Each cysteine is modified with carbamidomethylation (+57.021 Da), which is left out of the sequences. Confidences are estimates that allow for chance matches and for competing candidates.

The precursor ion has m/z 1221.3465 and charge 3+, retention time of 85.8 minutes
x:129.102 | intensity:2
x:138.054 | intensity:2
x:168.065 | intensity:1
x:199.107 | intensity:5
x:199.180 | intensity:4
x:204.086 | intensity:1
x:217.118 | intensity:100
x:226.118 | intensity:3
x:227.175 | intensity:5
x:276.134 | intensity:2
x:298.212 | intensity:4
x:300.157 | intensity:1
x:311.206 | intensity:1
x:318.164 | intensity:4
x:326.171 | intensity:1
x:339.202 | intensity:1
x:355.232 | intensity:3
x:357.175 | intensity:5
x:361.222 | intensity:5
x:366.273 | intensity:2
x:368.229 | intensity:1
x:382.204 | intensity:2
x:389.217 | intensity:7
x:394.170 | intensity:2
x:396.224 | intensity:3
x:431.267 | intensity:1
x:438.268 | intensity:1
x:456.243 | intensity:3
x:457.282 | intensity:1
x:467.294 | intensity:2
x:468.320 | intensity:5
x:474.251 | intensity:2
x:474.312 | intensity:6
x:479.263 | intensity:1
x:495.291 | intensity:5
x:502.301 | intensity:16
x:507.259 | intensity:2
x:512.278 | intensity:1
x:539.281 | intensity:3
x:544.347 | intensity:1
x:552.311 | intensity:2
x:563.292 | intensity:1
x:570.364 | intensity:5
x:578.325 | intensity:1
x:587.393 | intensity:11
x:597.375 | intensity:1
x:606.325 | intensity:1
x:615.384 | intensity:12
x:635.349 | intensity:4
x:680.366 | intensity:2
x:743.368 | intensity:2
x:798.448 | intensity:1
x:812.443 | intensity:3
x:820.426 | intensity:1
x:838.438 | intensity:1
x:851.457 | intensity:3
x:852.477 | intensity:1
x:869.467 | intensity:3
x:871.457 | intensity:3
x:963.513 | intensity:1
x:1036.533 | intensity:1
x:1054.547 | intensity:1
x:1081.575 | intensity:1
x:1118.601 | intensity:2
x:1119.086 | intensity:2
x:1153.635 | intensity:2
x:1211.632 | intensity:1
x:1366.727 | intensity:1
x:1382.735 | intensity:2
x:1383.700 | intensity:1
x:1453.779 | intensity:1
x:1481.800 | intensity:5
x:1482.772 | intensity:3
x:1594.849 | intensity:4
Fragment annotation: y_2 at 217.118, y_3 at 318.164, y_5 at 474.251, y_9 at 812.443, y_10 at 869.467, y_12 at 1054.547, b_2 at 227.175, b_3 at 298.212, b_5 at 502.301, b_6 at 615.384, y_2-H2O at 199.107, y_3-H2O at 300.157, y_4-H2O at 357.175, y_5-H2O at 456.243, y_10-H2O at 851.457, y_12-H2O at 1036.533, b_6-H2O at 597.375, a_2 at 199.180, a_6 at 587.393, int. GPA at 226.118, int. AFG at 276.134, int. PLD at 326.171, int. PAGL at 339.202, int. LAFG at 389.217, int. PAGLV at 438.268, int. PAGLVG at 495.291, int. PLDNV at 539.281
Proposed sequence: LLAFGIPLDNVGFKPLETAVIGQTLGQGPAGLVGTPT
How sure: high, 90%
Chemical formula: C169H273N41O49; Monoisotopic mass: 3661.0131 Da; Explained intensity: 67%; Bonds covered: 10 of 36; Organism: Homo sapiens; Precursor neutral mass: 3661.018 Da

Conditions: The sample was obtained from Homo sapiens. Experimental condition: material: ejaculated spermatozoa. Method used for fragmentation: HCD.